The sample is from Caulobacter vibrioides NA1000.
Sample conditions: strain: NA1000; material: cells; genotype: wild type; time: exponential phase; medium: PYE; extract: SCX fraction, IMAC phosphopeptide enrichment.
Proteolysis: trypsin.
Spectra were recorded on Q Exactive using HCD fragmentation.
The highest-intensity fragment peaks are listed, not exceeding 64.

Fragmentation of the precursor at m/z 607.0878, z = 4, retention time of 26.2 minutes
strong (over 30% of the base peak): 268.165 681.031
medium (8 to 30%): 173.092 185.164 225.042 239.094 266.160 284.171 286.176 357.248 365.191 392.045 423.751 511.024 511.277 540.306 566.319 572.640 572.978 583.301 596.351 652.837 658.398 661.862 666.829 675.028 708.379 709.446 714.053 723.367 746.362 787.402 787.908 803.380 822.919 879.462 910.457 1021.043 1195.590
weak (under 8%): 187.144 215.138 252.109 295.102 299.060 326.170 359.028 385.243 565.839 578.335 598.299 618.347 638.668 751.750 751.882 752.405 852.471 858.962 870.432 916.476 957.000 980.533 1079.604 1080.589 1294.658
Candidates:
* ATLVPLDLREADGLDHLGAAIHK	0.90
Modifications: none
Chemical formula: C107H177N31O33
Mass error: +3.9 ppm
Backbone bonds with an ion: 8 of 22
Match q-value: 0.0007
Protein match: Short chain dehydrogenase (CCNA_01728, A0A0H3C836)
Precursor neutral mass: 2424.322 Da
Residues the ladder does not order: A1-T2, P5-D7, L8-D12, G13-D15, H16-L17, G18-I21, H22-K23
Fragment assignments: 173.09 = b2+; 187.14 = TL-CO internal; 215.14 = TL internal; 266.16 = y2-H2O+; 268.17 = b3-H2O+; 284.17 = y2+; 286.18 = b3+; 326.17 = PLD internal; 357.25 = a4+; 385.24 = b4+; 423.75 = y8++; 566.32 = y11++; 572.64 = y16+++; 572.98 = y16+++ 13C; 596.35 = y6+; 681.03 = y19+++; 714.05 = y20+++; 751.75 = y21+++; 1021.04 = y19++
Looks chimeric with: NHLFAYGLDASGVVQGHPVALMK [z=4] - 252.11 = b2+; 365.19 = b3+; 583.30 = b5+; 658.40 = y6+; 746.36 = b6+; 803.38 = b7+; 852.47 = y8+; 980.53 = y9+; 1079.60 = y10+